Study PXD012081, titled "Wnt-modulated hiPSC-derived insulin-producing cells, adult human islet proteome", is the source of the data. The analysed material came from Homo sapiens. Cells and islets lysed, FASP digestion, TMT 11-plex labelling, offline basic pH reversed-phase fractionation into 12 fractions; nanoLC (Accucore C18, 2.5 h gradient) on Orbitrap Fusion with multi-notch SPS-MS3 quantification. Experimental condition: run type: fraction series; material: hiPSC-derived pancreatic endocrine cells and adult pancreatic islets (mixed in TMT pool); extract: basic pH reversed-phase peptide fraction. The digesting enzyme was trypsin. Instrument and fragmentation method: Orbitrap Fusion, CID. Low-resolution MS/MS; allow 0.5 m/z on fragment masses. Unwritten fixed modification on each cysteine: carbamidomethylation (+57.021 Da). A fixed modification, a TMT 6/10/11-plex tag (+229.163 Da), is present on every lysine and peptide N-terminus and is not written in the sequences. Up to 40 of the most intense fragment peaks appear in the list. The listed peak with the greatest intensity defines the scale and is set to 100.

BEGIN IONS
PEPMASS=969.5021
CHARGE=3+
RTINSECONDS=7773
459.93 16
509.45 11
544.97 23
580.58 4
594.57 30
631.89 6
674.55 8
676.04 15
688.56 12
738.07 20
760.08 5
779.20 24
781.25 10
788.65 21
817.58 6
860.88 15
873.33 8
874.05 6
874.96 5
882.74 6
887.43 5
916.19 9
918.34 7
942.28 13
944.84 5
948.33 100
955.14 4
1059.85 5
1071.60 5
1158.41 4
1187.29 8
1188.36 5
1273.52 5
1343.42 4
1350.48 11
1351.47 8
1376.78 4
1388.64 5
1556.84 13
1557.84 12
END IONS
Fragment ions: 459.93 b6^2+; 509.45 b7^2+; 544.97 b8^2+; 594.57 b9^2+; 674.55 y4; 676.04 b10^2+; 760.08 b12^2+; 779.20 y13^2+; 781.25 b5; 788.65 y5; 817.58 b13^2+; 860.88 y14^2+; 887.43 y6; 944.84 b16-18^2+; 1059.85 b18^2+; 1071.60 y8; 1273.52 y10; 1350.48 b10; 1351.47 b10 isotope; 1388.64 y11; 1556.84 y13; 1557.84 y13 isotope
Best match: YESGDHVAVYPAN(deam)DSALVNQLGK - 98%
Modifications: deamidation on N13; Chemical formula: C123[13C]8H202N30[15N]2O42; Explained intensity: 53%; Bonds covered: 12 of 22; Taxon: Homo sapiens; Residues the ladder does not order: Y1-D5, P11-A12, D14-S15, A16-L17, Q20-K23